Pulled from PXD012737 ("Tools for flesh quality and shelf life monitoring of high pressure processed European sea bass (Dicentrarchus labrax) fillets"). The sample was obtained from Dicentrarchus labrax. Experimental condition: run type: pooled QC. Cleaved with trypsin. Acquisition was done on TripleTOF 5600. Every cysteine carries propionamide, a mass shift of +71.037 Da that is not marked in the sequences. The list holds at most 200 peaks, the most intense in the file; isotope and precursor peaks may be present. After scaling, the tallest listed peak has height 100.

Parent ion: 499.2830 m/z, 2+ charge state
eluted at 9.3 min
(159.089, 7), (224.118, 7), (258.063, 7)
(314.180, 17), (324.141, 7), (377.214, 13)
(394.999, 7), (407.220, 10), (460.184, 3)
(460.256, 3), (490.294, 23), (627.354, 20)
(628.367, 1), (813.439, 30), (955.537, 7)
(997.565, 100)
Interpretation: AIWHLTTR (confidence 99%)
Modifications: none | Theoretical neutral mass: 996.5505 Da | Share of listed intensity explained: 46% | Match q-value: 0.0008 | Order not fixed by the main ion series: A1-I2, T6-R8
Fragment matches: 159.089 imm(W) | 314.180 y(5)^2 | 377.214 y(3) | 407.220 y(6)^2 | 490.294 y(4) | 627.354 y(5) | 813.439 y(6)